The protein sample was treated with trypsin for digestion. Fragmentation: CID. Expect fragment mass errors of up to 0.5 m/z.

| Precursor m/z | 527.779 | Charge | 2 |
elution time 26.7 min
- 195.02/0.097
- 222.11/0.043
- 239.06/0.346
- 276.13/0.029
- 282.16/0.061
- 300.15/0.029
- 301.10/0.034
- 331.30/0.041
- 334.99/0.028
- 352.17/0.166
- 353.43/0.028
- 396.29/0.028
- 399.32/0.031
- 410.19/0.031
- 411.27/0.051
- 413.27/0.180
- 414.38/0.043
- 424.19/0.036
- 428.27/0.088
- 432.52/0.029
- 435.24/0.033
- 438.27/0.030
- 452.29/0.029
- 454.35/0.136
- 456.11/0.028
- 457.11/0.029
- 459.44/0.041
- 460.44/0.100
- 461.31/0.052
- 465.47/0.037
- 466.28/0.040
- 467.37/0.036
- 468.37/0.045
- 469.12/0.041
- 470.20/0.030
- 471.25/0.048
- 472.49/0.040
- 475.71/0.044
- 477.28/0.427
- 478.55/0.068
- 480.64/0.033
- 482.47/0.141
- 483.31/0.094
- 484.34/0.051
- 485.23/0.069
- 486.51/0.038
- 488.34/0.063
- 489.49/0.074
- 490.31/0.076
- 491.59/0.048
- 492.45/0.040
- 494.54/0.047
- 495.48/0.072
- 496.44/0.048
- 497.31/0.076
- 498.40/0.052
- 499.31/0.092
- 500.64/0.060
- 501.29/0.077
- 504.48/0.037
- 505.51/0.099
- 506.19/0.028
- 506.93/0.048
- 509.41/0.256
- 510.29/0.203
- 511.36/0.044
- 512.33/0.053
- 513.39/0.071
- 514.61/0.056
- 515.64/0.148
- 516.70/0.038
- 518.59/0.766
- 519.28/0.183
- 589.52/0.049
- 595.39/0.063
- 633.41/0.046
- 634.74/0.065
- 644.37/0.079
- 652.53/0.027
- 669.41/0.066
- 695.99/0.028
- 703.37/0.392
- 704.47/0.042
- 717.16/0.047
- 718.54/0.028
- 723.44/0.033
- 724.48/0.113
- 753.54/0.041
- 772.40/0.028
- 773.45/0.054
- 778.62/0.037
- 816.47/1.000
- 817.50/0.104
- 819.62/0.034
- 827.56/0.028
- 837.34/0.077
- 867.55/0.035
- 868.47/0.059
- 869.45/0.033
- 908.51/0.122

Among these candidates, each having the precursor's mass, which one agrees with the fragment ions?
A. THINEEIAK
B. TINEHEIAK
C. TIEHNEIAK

Answer: A
Matched ions (b and y): 14 for A, 8 for B and 8 for C.

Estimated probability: 99%
Peaks accounted for: y7 at 816.47, parent-H2O^2+ at 518.59, y8^2+ at 477.28, y6 at 703.37, b2 at 239.06, b3 at 352.17, b8 at 908.51, b6 at 724.48, y7 isotope at 817.50, y4 at 460.44, b7 at 837.34, b5 at 595.39, y6 isotope at 704.47, y3 at 331.30, b4 at 466.28